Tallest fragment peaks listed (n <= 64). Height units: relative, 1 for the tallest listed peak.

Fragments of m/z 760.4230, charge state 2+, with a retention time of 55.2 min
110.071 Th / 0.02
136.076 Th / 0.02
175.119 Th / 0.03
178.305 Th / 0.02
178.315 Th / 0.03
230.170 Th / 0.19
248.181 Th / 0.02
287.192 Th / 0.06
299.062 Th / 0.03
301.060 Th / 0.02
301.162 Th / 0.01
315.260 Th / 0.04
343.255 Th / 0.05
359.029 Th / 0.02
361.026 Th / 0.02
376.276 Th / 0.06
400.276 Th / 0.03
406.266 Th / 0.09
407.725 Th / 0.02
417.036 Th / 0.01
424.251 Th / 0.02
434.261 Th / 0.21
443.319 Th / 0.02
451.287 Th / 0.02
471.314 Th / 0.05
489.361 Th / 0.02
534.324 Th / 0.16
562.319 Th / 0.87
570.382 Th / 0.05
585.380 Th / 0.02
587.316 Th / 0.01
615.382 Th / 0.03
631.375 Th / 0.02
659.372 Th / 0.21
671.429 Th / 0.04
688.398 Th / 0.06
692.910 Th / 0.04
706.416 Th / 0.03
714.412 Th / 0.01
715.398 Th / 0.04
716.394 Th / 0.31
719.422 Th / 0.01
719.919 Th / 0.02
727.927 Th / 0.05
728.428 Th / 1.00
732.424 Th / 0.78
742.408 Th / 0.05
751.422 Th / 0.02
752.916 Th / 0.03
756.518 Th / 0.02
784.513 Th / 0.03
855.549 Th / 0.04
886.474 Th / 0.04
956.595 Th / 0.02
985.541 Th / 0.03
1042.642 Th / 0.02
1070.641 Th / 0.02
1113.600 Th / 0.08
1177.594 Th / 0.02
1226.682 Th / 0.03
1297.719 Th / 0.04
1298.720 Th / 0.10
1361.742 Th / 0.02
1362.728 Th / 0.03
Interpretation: [TMT6plex]-LGAVTIATNM[Oxidation]AGR - 0.90
Modified residues: a TMT 6/10/11-plex tag on the N-terminus and oxidation on M10 | Monoisotopic mass: 1518.8391 Da | Precursor mass error: -5.0 ppm | Bonds covered: 10 of 12
Peak annotations:
  175.119 y1
  1177.594 y12
  343.255 b1
  400.276 b2
  471.314 b3
  570.382 b4
  671.429 b5
  784.513 b6
  855.549 b7
  956.595 b8
  1070.641 b9
  886.474 y9-CH4SO
  985.541 y10-CH4SO
  1113.600 y12-CH4SO
  315.260 a1
  443.319 a3
  756.518 a6
  1042.642 a9
  728.428 precursor-CH4SO²⁺
  751.422 precursor-H2O²⁺
  230.170 tag ion

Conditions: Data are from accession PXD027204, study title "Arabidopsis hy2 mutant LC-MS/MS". In terms of species, the sample is from Arabidopsis thaliana. The sample: strain: Col-4; material: seedlings; genotype: wild type; medium: half-strength Murashige and Skoog, 1% sucrose, agar; fraction: 5. Digest: trypsin. Data were collected with HCD fragmentation on Orbitrap Fusion Lumos.